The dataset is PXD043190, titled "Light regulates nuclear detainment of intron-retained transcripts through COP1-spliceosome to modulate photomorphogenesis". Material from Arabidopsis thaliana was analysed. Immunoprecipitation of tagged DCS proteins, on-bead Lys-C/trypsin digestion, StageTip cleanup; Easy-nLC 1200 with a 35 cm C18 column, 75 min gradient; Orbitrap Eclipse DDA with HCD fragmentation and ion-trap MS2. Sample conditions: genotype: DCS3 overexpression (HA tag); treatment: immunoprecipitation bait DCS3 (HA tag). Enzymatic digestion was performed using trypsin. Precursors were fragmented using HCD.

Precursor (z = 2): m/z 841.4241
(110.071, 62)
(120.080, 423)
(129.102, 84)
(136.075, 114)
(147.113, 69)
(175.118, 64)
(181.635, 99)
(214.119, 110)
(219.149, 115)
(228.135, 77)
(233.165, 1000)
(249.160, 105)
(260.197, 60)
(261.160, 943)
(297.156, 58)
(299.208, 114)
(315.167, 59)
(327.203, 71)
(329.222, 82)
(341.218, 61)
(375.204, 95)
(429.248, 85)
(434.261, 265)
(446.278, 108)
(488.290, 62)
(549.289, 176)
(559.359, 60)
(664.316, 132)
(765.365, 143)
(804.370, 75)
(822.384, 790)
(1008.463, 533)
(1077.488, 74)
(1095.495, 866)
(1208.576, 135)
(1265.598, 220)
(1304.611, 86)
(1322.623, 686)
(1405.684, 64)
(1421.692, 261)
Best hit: LFVGGLSWGTDDSSLK
Probability correct: 99%
Other possibilities: n/a
Elemental formula: C76H116N18O25 | Theoretical neutral mass: 1680.8359 Da | Precursor error: -1.3 ppm | Share of listed intensity explained: 85% | Order not fixed by the main ion series: L1-F2
Peak identities:
(110.071, 62) none
(120.080, 423) Imm-F
(129.102, 84) y(1)-H2O
(136.075, 114) none
(147.113, 69) y(1)
(175.118, 64) none
(181.635, 99) none
(214.119, 110) int. VGG
(219.149, 115) none
(228.135, 77) int. GGL
(233.165, 1000) a(2)
(249.160, 105) none
(260.197, 60) y(2)
(261.160, 943) b(2)
(297.156, 58) none
(299.208, 114) none
(315.167, 59) int. GGLS
(327.203, 71) int. VGGL
(329.222, 82) y(3)-H2O
(341.218, 61) none
(375.204, 95) none
(429.248, 85) none
(434.261, 265) y(4)
(446.278, 108) none
(488.290, 62) none
(549.289, 176) y(5)
(559.359, 60) none
(664.316, 132) y(6)
(765.365, 143) y(7)
(804.370, 75) y(8)-H2O
(822.384, 790) y(8)
(1008.463, 533) y(9)
(1077.488, 74) y(10)-H2O
(1095.495, 866) y(10)
(1208.576, 135) y(11)
(1265.598, 220) y(12)
(1304.611, 86) y(13)-H2O
(1322.623, 686) y(13)
(1405.684, 64) none
(1421.692, 261) y(14)